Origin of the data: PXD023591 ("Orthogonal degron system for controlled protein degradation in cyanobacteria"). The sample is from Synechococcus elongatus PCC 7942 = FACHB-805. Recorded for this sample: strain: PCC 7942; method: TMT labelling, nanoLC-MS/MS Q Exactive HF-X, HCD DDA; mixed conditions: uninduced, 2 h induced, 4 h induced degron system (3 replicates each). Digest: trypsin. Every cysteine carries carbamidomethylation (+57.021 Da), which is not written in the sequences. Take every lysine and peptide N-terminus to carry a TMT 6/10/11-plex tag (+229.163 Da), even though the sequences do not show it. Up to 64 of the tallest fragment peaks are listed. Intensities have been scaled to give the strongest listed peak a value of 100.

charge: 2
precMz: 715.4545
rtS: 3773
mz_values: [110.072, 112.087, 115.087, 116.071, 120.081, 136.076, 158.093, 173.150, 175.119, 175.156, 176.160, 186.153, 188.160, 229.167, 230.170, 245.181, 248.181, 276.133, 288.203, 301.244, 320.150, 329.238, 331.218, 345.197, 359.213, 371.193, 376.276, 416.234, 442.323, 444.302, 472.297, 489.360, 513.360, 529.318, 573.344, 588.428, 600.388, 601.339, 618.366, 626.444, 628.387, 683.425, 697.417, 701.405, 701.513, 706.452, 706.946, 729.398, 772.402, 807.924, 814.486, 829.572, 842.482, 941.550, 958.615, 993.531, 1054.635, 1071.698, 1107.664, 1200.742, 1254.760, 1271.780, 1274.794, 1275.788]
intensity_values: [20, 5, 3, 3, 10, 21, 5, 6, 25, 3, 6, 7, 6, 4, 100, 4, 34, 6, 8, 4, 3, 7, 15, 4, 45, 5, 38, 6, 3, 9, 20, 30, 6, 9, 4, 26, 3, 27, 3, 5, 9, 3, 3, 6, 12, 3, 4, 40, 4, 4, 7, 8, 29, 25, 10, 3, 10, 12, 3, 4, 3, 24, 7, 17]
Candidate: EIEQIVLK - secure, 99%
Elemental formula: C60[13C]8H118N12[15N]2O18
Calculated monoisotopic mass: 1428.8958 Da
Precursor mass error: -0.9 ppm
Cleavages seen: 7 of 7
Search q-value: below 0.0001
Measured neutral mass: 1428.894 Da
Stretches of unproven order: none
Annotated peaks:
y1 376.276
y2 489.360
y3 588.428
y4 701.513
y5 829.572
y6 958.615
y7 1071.698
b1 359.213
b2 472.297
b3 601.339
b4 729.398
b5 842.482
b6 941.550
b7 1054.635
a1 331.218
a2 444.302
a3 573.344
a4 701.405
a5 814.486
prec-H2O++ 706.452
prec-NH3++ 706.946
internal IEQ 371.193
whole tag 230.170